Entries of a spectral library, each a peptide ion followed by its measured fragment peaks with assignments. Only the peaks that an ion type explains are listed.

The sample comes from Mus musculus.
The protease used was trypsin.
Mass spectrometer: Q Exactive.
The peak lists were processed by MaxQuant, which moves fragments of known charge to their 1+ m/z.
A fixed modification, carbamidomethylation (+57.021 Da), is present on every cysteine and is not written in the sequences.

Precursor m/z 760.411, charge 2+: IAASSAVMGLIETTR
157.1340 : 60 = a2, 175.1194 : 46 = y1, 185.1286 : 100 = b2, 227.1759 : 42 = internal-LI, 325.1882 : 9 = b4-H2O, 377.2162 : 11 = y3,
619.3423 : 17 = y5, 789.4398 : 82 = y7, 920.4874 : 87 = y8, 1019.5476 : 59 = y9, 1264.6487 : 25 = y12
How sure: 99%